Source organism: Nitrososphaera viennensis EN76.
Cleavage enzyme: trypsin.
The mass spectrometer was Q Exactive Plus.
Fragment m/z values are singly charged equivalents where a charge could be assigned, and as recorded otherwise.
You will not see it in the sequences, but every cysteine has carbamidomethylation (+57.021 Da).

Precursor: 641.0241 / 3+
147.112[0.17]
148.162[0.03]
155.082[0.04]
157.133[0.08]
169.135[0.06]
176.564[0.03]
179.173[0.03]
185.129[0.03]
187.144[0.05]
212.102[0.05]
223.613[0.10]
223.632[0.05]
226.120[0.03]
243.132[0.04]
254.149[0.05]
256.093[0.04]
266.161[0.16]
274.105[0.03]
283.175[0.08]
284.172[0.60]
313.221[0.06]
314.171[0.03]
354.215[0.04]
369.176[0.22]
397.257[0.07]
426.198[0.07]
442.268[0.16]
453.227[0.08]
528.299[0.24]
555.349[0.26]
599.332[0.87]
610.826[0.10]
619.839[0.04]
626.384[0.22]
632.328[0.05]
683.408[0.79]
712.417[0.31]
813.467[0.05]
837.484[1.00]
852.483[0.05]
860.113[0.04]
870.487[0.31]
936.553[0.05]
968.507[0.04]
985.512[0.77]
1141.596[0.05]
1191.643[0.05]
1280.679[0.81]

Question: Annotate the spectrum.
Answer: b9 837.484 | y5 599.332 | b7 683.408 | y9 985.512 | y2 284.172 | y6 712.417 | y8 870.487 | b5 555.349 | y4 528.299 | internal-PGVD 369.176 | b6 626.384 | y1 147.112 | b4 442.268 | y2-H2O 266.161 | y12-H2O 2+ 610.826 | internal-AMLH 453.227 | internal-AL-CO 157.133 | y3 397.257 | internal-PGVDG 426.198 | b3 313.221 | internal-GPG 212.102 | y11 1141.596 | y8-H2O 852.483 | b10 936.553 | b13-H2O 1191.643 | y7 813.467 | internal-PGV 254.149 | internal-DGT-H2O 256.093 | y12 2+ 619.839 | internal-LE 243.132 | internal-GP 155.082 | internal-DGT 274.105 | internal-AL 185.129 | internal-AGP 226.120 | internal-ALE 314.171

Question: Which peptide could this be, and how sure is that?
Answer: {"KALEIAGPGVDGTIAMLHK": 0.99}

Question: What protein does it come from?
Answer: Putative ferritin, Dps family protein (dps5, A0A060HW00), residues 4 to 22.